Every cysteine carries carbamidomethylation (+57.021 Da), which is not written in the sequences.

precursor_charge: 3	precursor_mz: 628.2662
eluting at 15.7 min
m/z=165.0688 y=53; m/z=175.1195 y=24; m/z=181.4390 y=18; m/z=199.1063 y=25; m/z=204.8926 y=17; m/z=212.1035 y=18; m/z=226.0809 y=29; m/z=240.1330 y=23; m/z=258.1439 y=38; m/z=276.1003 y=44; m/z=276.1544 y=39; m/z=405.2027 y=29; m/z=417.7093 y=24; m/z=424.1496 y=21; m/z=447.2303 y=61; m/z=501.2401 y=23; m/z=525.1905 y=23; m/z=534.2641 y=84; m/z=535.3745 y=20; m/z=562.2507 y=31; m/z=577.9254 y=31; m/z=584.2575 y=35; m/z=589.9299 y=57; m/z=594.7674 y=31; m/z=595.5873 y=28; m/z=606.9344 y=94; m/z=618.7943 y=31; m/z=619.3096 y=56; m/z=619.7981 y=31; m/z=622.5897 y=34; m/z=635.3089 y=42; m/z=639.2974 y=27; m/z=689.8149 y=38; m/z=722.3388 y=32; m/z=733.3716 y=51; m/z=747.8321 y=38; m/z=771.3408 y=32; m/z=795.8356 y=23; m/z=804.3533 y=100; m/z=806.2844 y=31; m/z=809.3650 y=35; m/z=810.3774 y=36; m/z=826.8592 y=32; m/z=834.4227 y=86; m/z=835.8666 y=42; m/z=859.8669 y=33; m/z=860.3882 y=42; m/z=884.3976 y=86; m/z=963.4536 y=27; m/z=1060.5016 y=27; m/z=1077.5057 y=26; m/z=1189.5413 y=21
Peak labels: 276.1544 (y2 +EK), 405.2027 (y3 +E), 733.3716 (y6 +AEK), 834.4227 (y7 +T), 417.7093 (y7(2+)), 963.4536 (y8 +E), 1077.5057 (y9 +N), 639.2974 (y11(2+) +AE), 689.8149 (y12(2+) +T), 804.3533 (y14(2+) +ND), 276.1003 (b2 +M[+15.9949]Q), 806.2844 (b7), 258.1439 (y2-18), 1189.5413 (y10-17), 594.7674 (y10-18(2+)), 795.8356 (y14-17(2+)), 859.8669 (y15-17(2+)), 212.1035 (b2-64), 606.9344 (prec-64(3+)), 622.5897 (prec-17(3+))
Sequence: M[+15.9949]QNDTAENETAEKEEK
Assignment confidence: almost certain
Modifications: oxidation on M1
Formula: C73H119N21O35S
Monoisotopic mass: 1881.7898 Da
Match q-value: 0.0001
Probably mixed in: IPEGDKDTGGTSSTSGSGAR, charge 3, m/z 627.29; its peaks: 175.1195 (y1), 447.2303 (y5), 534.2641 (y6), 635.3089 (y7), 722.3388 (y8)

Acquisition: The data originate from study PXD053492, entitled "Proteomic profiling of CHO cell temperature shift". The origin of the sample is Cricetulus griseus. Experimental condition: strain: CHO-K1 (monoclonal antibody producing); material: cells; medium: SFM-II; treatment: temperature shift to 31 °C. The sample was digested using trypsin. Peptides were fragmented with HCD and the spectra were recorded on Orbitrap Eclipse.